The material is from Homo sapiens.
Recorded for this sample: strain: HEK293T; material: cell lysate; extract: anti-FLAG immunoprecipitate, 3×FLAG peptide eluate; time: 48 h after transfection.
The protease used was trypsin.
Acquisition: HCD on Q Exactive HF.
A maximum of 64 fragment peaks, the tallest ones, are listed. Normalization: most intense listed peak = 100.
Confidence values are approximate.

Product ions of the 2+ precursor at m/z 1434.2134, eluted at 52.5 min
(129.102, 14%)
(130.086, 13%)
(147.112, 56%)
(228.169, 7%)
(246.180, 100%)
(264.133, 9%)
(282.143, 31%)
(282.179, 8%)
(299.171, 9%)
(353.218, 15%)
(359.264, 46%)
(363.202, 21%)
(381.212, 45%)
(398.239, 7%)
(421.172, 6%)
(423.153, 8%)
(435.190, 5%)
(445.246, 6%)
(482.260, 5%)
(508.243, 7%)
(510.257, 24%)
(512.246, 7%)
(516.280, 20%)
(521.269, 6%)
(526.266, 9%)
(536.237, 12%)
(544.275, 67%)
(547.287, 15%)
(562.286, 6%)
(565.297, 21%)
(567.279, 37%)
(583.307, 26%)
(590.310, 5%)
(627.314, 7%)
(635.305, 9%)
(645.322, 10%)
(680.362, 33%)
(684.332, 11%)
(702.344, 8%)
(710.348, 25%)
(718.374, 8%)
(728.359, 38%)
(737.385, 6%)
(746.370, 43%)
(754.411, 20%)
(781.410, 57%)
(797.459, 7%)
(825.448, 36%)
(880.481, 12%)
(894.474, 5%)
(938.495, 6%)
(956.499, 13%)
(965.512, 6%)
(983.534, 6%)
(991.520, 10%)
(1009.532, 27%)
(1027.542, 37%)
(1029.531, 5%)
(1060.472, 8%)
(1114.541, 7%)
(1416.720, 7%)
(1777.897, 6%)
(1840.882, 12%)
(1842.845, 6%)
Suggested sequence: TTPPSVYPLAPGSAAQTNSM[Oxidation]VTLGC[Trioxidation]LVK
ID confidence: fairly high
Mods: oxidation on M20 and trioxidation on C25
Theoretical neutral mass: 2866.4092 Da
Error: +1.0 ppm
Observed mass: 2866.412 Da
Residues whose order the peaks leave open: T1-V6, P8-L9, P11-N18, S19-M20
Peak labels:
(129.102, 14%) "y1-H2O"
(130.086, 13%) "y1-NH3"
(147.112, 56%) "y1"
(228.169, 7%) "y2-H2O"
(246.180, 100%) "y2"
(264.133, 9%) "unassigned"
(282.143, 31%) "b3-H2O"
(282.179, 8%) "internal-PLA"
(299.171, 9%) "unassigned"
(353.218, 15%) "unassigned"
(359.264, 46%) "y3"
(363.202, 21%) "unassigned"
(381.212, 45%) "internal-PPSV"
(398.239, 7%) "unassigned"
(421.172, 6%) "internal-GC[Trioxidation]LV"
(423.153, 8%) "internal-TLGC[Trioxidation]"
(435.190, 5%) "internal-SM[Oxidation]VT"
(445.246, 6%) "internal-YPLA"
(482.260, 5%) "unassigned"
(508.243, 7%) "unassigned"
(510.257, 24%) "y4"
(512.246, 7%) "internal-PGSAAQ"
(516.280, 20%) "unassigned"
(521.269, 6%) "unassigned"
(526.266, 9%) "unassigned"
(536.237, 12%) "unassigned"
(544.275, 67%) "internal-PPSVY"
(547.287, 15%) "unassigned"
(562.286, 6%) "unassigned"
(565.297, 21%) "b6-H2O"
(567.279, 37%) "y5"
(583.307, 26%) "b6"
(590.310, 5%) "unassigned"
(627.314, 7%) "unassigned"
(635.305, 9%) "unassigned"
(645.322, 10%) "unassigned"
(680.362, 33%) "y6"
(684.332, 11%) "unassigned"
(702.344, 8%) "unassigned"
(710.348, 25%) "unassigned"
(718.374, 8%) "a7"
(728.359, 38%) "b7-H2O"
(737.385, 6%) "unassigned"
(746.370, 43%) "b7"
(754.411, 20%) "unassigned"
(781.410, 57%) "y7"
(797.459, 7%) "unassigned"
(825.448, 36%) "unassigned"
(880.481, 12%) "y8"
(894.474, 5%) "unassigned"
(938.495, 6%) "b9-H2O"
(956.499, 13%) "b9"
(965.512, 6%) "unassigned"
(983.534, 6%) "unassigned"
(991.520, 10%) "unassigned"
(1009.532, 27%) "b10-H2O"
(1027.542, 37%) "b10"
(1029.531, 5%) "unassigned"
(1060.472, 8%) "unassigned"
(1114.541, 7%) "y10"
(1416.720, 7%) "unassigned"
(1777.897, 6%) "unassigned"
(1840.882, 12%) "unassigned"
(1842.845, 6%) "unassigned"